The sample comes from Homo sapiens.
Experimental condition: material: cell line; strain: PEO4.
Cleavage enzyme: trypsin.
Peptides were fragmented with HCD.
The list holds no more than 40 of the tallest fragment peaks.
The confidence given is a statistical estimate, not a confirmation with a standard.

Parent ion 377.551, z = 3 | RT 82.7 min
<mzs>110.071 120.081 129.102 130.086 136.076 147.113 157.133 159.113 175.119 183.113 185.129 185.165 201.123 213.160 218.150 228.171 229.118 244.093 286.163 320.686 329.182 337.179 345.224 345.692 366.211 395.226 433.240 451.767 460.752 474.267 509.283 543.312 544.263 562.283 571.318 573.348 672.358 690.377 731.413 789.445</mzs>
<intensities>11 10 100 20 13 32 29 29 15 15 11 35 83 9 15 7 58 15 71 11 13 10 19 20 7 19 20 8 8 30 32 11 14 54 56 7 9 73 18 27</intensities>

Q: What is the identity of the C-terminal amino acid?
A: It is lysine (K).

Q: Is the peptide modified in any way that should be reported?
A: No.

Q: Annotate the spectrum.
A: y(1)-H2O 129.102; a(2) 201.123; y(6) 690.377; b(2) 229.118; y(5) 562.283; internal LV-CO 185.165; y(9)^2 509.283; y(1) 147.113; y(7) 789.445; y(1)-NH3 130.086; y(4) 433.240; y(6)^2 345.692; y(7)^2 395.226; y(2) 218.150; y(3)-NH3 329.182; y(6)-NH3^2 337.179; internal LV 213.160; y(8)^2 451.767; internal VK 228.171

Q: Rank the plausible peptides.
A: IDLVKESQAK
Estimated confidence: confident